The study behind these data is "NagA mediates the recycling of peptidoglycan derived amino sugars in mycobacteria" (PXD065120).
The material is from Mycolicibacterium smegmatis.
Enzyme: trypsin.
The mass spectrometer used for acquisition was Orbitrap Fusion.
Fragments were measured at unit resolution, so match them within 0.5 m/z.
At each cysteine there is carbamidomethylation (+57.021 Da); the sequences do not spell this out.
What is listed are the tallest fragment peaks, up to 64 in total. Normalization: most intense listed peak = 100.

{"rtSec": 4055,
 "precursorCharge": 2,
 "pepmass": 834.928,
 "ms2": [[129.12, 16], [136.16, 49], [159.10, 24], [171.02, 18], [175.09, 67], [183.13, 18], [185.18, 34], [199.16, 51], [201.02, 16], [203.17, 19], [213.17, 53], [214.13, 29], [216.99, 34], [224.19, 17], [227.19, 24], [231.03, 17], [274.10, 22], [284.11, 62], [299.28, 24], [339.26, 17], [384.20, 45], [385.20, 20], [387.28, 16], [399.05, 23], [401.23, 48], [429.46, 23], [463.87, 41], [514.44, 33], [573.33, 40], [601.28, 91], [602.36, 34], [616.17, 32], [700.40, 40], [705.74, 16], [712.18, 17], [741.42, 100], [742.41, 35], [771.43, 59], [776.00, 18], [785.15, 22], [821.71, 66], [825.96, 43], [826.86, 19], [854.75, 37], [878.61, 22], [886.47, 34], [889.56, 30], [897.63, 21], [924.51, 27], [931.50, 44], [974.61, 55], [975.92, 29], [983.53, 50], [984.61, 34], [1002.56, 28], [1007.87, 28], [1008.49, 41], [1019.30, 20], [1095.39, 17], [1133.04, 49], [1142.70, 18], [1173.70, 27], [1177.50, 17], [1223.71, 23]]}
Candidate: QLGFEDTHPAWIVR
Confidence: high, 99%
Chemical formula: C77H113N21O21
Calculated monoisotopic mass: 1667.8420 Da
Explained intensity: 20%
Cleavages seen: 8 of 13
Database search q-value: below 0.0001
Measured neutral mass: 1667.841 Da
Peak assignments:
159.10  immonium W
175.09  y1
224.19  b2-H2O
274.10  y2
299.28  b3
387.28  y3
573.33  y4
741.42  y6
742.41  y6 13C
825.96  precursor-H2O 2+
878.61  y7
1223.71  y10